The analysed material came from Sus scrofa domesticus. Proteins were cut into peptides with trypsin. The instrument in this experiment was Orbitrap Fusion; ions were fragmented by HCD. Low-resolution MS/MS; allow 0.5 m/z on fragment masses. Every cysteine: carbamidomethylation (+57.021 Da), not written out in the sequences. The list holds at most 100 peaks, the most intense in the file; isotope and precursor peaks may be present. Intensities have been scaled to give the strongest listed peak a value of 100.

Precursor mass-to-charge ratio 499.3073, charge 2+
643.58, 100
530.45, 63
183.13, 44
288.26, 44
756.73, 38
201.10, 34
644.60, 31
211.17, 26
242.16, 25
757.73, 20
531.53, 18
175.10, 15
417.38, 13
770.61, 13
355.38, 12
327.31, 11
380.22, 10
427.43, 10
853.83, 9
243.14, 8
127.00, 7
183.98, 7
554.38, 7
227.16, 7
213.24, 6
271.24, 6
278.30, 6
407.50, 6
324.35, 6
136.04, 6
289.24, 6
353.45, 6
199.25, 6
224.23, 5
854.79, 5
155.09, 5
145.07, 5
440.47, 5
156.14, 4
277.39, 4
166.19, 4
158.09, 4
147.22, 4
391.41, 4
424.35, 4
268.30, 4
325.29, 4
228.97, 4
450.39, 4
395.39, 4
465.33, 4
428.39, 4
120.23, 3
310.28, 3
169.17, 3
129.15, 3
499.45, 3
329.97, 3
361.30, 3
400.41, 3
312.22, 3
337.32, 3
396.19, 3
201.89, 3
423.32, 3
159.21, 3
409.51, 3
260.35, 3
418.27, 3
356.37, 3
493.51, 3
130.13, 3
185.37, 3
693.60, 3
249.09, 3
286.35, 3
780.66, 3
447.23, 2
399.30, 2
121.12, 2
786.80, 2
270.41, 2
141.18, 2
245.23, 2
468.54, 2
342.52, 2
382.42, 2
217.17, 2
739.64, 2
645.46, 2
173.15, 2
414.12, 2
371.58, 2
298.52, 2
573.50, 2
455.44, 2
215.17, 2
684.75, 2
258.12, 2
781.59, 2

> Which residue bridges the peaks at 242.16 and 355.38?
The separation is 113.22, consistent with leucine or isoleucine (L/I) at residue mass 113.08.

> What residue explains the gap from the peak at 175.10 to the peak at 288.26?
The gap comes to 113.16. The residue that fits is leucine or isoleucine (L/I), residue mass 113.08.

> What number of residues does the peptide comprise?
A total of 9 residues.

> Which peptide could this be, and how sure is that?
SGPLLIELR (confidence 99%)

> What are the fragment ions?
175.10: y1
224.23: b3-H2O
242.16: b3
288.26: y2
327.31: a4
337.32: b4-H2O
355.38: b4
356.37: b4 13C
417.38: y3
418.27: y3 13C
427.43: y7(2+)
450.39: b5-H2O
468.54: b5
530.45: y4
531.53: y4 13C
643.58: y5
644.60: y5 13C
756.73: y6
757.73: y6 13C
853.83: y7
854.79: y7 13C

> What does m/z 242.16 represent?
The ion b3 accounts for m/z 242.16: the first 3 residues (SGP), charge 1+.

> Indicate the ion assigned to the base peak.
It is y5 at m/z 643.58: the last 5 residues (LIELR), charge 1+.

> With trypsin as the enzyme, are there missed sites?
No missed cleavages.

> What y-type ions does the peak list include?
y1, y2, y3, y4, y5, y6 and y7.